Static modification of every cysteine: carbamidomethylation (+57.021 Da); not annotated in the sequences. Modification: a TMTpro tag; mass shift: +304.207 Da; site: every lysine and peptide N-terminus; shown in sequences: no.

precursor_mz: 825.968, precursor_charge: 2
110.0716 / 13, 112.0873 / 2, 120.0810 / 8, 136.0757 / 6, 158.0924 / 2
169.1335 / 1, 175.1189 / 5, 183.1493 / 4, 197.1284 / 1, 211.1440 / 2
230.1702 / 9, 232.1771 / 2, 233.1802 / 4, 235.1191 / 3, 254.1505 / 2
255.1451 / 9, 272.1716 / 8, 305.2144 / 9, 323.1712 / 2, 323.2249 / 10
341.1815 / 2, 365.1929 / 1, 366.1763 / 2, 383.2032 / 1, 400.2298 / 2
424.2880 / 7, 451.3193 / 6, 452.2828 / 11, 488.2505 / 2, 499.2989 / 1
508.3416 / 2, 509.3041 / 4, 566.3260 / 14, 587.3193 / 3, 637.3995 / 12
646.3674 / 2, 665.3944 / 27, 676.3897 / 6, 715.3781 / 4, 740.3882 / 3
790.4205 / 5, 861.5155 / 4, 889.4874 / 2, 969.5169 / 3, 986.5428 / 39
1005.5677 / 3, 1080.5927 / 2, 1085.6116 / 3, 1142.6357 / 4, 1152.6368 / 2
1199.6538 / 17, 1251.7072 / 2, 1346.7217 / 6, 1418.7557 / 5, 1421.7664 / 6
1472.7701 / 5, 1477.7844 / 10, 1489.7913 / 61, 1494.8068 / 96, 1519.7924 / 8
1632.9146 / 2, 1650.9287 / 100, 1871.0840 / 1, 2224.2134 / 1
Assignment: FGGVPVGSFVQPR [99%]
PTMs: only the fixed ones
Chemical formula: C71[13C]7H120N18[15N]2O19
Theoretical neutral mass: 1649.9214 Da
Matched intensity: 52%
Bonds covered: 11 of 12
Species: Python bivittatus
Residues whose order the peaks leave open: G7-S8
What each peak is: 175.1189: y_1, 272.1716: y_2, 400.2298: y_3, 499.2989: y_4, 646.3674: y_5, 790.4205: y_7, 889.4874: y_8, 986.5428: y_9, 1085.6116: y_10, 1142.6357: y_11, 1199.6538: y_12, 452.2828: b_1, 509.3041: b_2, 566.3260: b_3, 665.3944: b_4, 861.5155: b_6, 1005.5677: b_8, 1152.6368: b_9, 1251.7072: b_10, 158.0924: y_1-NH3, 255.1451: y_2-NH3, 383.2032: y_3-NH3, 969.5169: y_9-NH3, 424.2880: a_1, 637.3995: a_4, 1650.9287: parent, 254.1505: int GVP, 341.1815: int PVGS, 488.2505: int PVGSF, 587.3193: int PVGSFV, 112.0873: immonium R-NH3, 120.0810: immonium F, 305.2144: intact tag

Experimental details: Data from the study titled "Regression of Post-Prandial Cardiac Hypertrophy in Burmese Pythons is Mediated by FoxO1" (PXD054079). The biological material was derived from Python bivittatus. Recorded for this sample: material: heart ventricle tissue; mixed: pooled feeding timepoints (TMT multiplex). Digestion protease: trypsin. The measurements were made on Q Exactive HF-X. These are deconvoluted peaks, so an ion of higher charge, the precursor included, can appear at its 1+ m/z.